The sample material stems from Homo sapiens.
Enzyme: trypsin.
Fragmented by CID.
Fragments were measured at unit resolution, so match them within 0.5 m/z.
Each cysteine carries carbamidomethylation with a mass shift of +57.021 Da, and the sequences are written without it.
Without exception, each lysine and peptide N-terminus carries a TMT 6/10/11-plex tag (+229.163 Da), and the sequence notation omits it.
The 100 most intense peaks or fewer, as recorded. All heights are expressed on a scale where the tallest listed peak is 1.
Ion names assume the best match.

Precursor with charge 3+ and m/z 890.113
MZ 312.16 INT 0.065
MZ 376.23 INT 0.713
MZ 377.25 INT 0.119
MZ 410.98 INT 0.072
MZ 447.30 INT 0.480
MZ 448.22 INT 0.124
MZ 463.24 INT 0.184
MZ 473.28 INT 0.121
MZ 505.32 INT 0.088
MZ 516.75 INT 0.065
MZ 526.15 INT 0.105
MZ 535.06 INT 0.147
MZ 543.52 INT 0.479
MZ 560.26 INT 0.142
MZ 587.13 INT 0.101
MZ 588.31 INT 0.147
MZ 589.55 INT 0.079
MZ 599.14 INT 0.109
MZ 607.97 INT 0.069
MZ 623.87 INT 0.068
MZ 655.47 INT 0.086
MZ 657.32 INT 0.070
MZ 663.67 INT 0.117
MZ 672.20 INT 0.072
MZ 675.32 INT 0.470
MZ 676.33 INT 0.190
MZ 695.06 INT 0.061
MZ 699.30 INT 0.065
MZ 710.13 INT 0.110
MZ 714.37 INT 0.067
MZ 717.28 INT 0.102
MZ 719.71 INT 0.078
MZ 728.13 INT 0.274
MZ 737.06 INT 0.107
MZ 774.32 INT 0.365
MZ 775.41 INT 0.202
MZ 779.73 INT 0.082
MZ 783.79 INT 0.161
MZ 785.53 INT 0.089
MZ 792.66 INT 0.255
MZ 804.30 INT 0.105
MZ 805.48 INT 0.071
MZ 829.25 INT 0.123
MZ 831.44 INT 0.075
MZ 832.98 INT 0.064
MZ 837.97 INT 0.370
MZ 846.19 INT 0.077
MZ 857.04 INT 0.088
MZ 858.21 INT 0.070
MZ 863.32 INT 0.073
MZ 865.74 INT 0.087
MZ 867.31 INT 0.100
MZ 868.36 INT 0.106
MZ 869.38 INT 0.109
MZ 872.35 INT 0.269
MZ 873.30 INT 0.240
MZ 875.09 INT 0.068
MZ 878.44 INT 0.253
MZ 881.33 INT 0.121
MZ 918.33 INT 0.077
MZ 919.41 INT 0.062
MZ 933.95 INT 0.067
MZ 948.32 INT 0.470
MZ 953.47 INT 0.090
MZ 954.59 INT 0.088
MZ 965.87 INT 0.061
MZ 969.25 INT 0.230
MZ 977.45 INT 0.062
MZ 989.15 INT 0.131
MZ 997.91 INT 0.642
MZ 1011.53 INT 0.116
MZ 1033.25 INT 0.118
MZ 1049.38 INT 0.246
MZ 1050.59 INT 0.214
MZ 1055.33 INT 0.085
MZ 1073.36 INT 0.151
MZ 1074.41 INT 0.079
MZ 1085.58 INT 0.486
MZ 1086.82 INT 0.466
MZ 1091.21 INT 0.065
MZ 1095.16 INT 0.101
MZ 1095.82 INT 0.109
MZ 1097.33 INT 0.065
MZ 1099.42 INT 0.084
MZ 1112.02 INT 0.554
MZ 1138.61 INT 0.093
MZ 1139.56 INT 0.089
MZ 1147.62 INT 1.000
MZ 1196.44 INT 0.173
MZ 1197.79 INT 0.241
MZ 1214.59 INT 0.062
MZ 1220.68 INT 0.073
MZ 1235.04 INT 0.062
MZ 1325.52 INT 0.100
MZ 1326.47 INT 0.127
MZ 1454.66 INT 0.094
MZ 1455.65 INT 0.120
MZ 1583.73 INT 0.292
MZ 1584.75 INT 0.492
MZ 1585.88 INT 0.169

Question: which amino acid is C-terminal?
Residue: lysine (K).

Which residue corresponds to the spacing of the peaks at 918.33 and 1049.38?
Gap: 131.05 | Match: methionine (M) | Residue mass: 131.04

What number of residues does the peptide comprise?
Its length is 19 residues.

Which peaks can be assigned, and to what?
376.23 [y1 +K]; 447.30 [y2 +A]; 675.32 [y4 +DL]; 774.32 [y5 +V]; 1085.58 [y8 +PDV]; 543.52 [y8^2+]; 1214.59 [y9 +E]; 607.97 [y9^2+]; 672.20 [y10^2+ +E]; 737.06 [y11^2+ +E]; 1097.33 [y17^2+]; 588.31 [b3 +NMI]; 717.28 [b4 +E]; 831.44 [b5 +N]; 918.33 [b6 +S]; 1049.38 [b7 +M]; 1196.44 [b8 +F]; 1325.52 [b9 +E]; 1454.66 [b10 +E]; 1583.73 [b11 +E]; 792.66 [b11^2+]; 948.32 [b14^2+ +PDV]; 997.91 [b15^2+ +V]; 1055.33 [b16^2+ +D]; 657.32 [y4-H2O]; 699.30 [b4-H2O]; 560.26 [y3 or a3]; 377.25 [y1 iso1]; 448.22 [y2 iso1]; 676.33 [y4 iso1]; 775.41 [y5 iso1]

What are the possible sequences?
NMIENSMFEEEPDVVDLAK
Certainty: 99%
Other contenders: none found